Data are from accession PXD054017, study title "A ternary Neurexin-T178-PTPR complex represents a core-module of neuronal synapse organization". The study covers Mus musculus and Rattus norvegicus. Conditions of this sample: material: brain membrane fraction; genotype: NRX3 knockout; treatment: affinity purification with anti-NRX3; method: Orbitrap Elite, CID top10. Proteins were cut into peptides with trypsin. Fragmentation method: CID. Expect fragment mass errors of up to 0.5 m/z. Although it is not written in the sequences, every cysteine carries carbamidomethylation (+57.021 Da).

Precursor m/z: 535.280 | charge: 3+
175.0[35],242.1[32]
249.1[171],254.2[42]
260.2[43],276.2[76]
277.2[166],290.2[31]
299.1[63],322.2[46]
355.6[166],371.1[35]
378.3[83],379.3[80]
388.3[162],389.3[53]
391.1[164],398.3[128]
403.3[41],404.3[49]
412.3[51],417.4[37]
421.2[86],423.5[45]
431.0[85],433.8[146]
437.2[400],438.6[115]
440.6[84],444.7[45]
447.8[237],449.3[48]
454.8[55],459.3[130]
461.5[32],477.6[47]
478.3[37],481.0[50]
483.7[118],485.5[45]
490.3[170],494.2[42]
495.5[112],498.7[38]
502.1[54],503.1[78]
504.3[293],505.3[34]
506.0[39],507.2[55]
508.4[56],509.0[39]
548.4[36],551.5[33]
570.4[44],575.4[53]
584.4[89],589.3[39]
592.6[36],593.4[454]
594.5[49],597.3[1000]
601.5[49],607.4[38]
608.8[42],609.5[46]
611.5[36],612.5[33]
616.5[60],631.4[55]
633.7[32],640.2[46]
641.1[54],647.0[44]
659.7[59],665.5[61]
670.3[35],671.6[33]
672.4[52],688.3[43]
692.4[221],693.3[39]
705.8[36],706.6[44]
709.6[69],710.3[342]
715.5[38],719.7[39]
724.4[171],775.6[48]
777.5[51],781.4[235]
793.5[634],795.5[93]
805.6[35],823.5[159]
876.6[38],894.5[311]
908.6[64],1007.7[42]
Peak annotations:
175.0 → y1 +R
290.2 → y2 +D
437.2 → y3 +F
597.3 → y4 +C
710.3 → y5 +L
355.6 → y5^2
781.4 → y6 +A
391.1 → y6^2
440.6 → y7^2 +V
724.4 → b7
823.5 → b8 +V
894.5 → b9 +A
447.8 → b9^2
504.3 → b10^2 +L
584.4 → b11^2 +C
692.4 → y5-H2O
593.4 → b6-H2O
495.5 → b10-H2O^2
260.2 → a3
594.5 → b6-H2O isotope
Likeliest peptide: SVTHVSLVALCFDR [0.99]
Modifications: only the fixed ones | Monoisotopic mass: 1602.8188 Da | Matched intensity: 46% | Backbone bonds with an ion: 7 of 13 | Observed mass: 1602.818 Da | Order taken from the database: S1-L7